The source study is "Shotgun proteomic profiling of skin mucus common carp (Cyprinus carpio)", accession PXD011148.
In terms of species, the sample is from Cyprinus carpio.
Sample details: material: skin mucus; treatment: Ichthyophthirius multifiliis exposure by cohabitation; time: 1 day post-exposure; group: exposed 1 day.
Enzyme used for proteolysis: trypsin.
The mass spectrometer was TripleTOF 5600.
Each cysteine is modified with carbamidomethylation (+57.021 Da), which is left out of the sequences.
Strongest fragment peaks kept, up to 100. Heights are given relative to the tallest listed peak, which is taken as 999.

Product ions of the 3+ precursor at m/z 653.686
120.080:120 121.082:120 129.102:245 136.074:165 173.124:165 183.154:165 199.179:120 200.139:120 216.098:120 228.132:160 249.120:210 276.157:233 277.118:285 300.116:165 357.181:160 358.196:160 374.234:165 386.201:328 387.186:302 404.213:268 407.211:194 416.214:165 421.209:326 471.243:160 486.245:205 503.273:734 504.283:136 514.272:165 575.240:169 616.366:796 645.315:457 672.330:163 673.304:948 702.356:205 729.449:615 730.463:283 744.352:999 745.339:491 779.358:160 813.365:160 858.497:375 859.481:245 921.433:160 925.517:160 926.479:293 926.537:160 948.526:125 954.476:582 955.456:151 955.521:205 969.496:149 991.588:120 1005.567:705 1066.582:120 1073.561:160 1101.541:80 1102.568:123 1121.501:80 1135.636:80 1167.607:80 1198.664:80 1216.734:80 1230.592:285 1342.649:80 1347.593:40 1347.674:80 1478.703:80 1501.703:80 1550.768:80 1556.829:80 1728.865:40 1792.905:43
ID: VCRQEAPLFELLVQEK, probability 0.99
Modifications: only the fixed ones | Elemental formula: C87H143N23O26S | Calculated mass: 1958.0295 Da | Explained intensity: 58% | Bonds covered: 11 of 15 | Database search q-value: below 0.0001 | Residues the ladder does not order: V1-R3, Q4-E5, E15-K16
Assigned peaks: immonium F 120.08 | y1-H2O+ 129.10 | internal VQ-CO 200.14 | internal VQ 228.13 | y2+ 276.16 | internal FE 277.12 | y3-H2O+ 386.20 | y3-NH3+ 387.19 | y3+ 404.21 | b3+ 416.21 | b7++ 421.21 | y4+ 503.27 | y5+ 616.37 | a5+ 645.32 | b11++ 672.33 | b5+ 673.30 | y6+ 729.45 | b6+ 744.35 | y7+ 858.50 | b8+ 954.48 | y8+ 1005.57 | a9+ 1073.56 | b9+ 1101.54 | y10-NH3+ 1198.66 | b10+ 1230.59